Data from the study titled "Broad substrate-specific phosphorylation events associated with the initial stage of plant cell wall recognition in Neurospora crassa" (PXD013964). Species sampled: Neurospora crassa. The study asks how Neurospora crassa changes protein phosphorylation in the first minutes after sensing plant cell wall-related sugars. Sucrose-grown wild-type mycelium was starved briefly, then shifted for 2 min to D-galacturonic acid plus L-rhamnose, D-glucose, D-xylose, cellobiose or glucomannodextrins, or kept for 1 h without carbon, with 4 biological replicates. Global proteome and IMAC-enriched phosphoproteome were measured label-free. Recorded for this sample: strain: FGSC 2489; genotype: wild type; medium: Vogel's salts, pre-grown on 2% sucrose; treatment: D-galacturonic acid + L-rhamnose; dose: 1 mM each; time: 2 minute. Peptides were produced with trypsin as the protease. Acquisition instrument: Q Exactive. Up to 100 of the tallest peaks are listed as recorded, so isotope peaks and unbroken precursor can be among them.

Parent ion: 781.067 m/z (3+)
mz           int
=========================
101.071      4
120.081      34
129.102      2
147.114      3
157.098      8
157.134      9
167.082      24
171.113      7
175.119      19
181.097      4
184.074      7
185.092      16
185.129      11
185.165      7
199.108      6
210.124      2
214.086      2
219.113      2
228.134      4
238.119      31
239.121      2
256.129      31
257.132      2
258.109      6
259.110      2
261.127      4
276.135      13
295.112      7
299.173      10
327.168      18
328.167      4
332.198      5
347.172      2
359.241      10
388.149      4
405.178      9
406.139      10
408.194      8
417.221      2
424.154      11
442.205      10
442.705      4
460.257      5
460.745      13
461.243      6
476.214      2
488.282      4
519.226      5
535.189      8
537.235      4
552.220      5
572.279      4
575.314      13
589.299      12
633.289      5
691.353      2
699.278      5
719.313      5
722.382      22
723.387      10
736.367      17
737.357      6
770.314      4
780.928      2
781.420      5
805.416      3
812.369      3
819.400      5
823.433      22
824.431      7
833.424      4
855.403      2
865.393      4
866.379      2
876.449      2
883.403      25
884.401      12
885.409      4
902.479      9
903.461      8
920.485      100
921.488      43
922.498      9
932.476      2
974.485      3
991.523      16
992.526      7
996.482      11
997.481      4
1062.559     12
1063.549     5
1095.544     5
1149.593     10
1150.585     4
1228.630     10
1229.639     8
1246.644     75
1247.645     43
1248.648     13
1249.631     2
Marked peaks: 101.071: immonium Q, 120.081: immonium F, 157.098: int. PS-CO, 157.134: a2, 167.082: int. PS-H2O, 171.113: int. PT-CO, 175.119: y1, 181.097: int. PT-H2O, 185.092: int. PS, 185.129: b2, 199.108: int. PT, 219.113: int. AF, 238.119: int. PSA-H2O, 239.121: int. PSA-H2O+i, 256.129: int. PSA, 257.132: int. PSA+i, 258.109: int. QE, 259.110: int. QE+i, 261.127: int. M(+15.99)I, 276.135: int. FQ, 295.112: int. FM(+15.99), 327.168: int. PSAA, 332.198: b3, 347.172: int. AFQ, 359.241: y3, 405.178: int. FQE, 408.194: int. FM(+15.99)I, 424.154: int. EFM(+15.99), 460.257: b4, 460.745: y8^2, 461.243: y8^2+i, 476.214: int. AFQE, 488.282: y4, 537.235: int. EFM(+15.99)I, 575.314: y5, 589.299: b5, 633.289: int. PTFSEA, 722.382: y6, 723.387: y6+i, 736.367: b6, 805.416: y7-H2O, 819.400: b7-CH4SO, 823.433: y7, 824.431: y7+i, 855.403: a7, 865.393: b7-H2O, 866.379: b7-NH3, 883.403: b7, 884.401: b7+i, 885.409: b7+2i, 902.479: y8-H2O, 903.461: y8-NH3, 920.485: y8, 921.488: y8+i, 922.498: y8+2i, 932.476: y17-H2O^2, 991.523: y9, 992.526: y9+i, 996.482: b8, 997.481: b8+i, 1062.559: y10, 1149.593: y11, 1228.630: y12-H2O, 1229.639: y12-H2O+i, 1246.644: y12, 1247.645: y12+i, 1248.648: y12+2i
Ranked matches:
* LAFQEFM(+15.99)IVPSAAPTFSEALR, 99%
Mods: oxidation on M7 | Formula: C108H165N25O31S | Bonds covered: 18 of 20 | From protein: Enolase (emp-7, Q7RV85) | Residues: 164-184 | Measured neutral mass: 2340.179 Da | Residues the ladder does not order: L1-A2, A19-L20